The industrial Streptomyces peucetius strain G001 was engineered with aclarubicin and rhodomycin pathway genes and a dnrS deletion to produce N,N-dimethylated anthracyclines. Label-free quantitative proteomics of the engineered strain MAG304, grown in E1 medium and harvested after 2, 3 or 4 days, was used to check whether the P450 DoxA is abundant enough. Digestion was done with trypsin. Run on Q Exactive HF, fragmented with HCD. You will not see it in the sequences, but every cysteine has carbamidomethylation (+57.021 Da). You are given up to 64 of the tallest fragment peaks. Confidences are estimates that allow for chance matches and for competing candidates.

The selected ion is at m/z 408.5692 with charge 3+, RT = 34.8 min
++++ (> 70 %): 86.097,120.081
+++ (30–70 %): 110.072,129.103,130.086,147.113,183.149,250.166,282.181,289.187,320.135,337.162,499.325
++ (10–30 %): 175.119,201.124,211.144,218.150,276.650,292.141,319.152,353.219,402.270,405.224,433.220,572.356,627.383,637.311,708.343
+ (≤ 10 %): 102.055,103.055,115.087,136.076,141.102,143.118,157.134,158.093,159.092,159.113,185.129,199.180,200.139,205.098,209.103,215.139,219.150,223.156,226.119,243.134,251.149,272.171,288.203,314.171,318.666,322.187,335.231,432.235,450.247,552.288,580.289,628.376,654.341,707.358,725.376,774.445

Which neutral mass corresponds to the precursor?
1222.686 Da, found by subtracting 1.00728 from the m/z and multiplying the difference by 3.

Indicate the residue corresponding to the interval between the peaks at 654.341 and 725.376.
The spacing of 71.035 matches alanine (A), whose residue mass is 71.037.

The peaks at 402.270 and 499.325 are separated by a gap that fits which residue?
For a gap of 97.055, the match is proline (P), with residue mass 97.053.

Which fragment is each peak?
  86.097 imm. L/I
  110.072 imm. H
  120.081 imm. F
  129.103 y1-H2O+
  130.086 y1-NH3+
  147.113 y1+
  157.134 internal IA-CO
  183.149 internal PI-CO
  185.129 internal IA
  200.139 y2-H2O+
  201.124 y2-NH3+
  205.098 internal FG
  209.103 internal AH
  211.144 internal PI
  218.150 y2+
  223.156 internal HI-CO
  226.119 internal GAP
  250.166 y5++
  251.149 internal HI
  282.181 internal API
  289.187 y3+
  318.666 b6-H2O++
  319.152 b3-H2O+
  320.135 b3-NH3+
  322.187 internal AHI
  337.162 b3+
  353.219 internal APIA
  402.270 y4+
  432.235 b4-H2O+
  433.220 b4-NH3+
  450.247 b4+
  499.325 y5+
  580.289 b5-NH3+
  627.383 y7+
  637.311 b6-NH3+
  654.341 b6+
  707.358 b7-H2O+
  708.343 b7-NH3+
  725.376 b7+
  774.445 y8+

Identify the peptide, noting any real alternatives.
QAHIFGAPIAAK (confidence 99%)

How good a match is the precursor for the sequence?
Calculation gives m/z 408.5680, hence an error of +2.9 ppm.

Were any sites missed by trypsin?
None.

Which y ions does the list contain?
y1, y2, y3, y4, y5, y7 and y8.

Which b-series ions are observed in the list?
b3, b4, b6 and b7.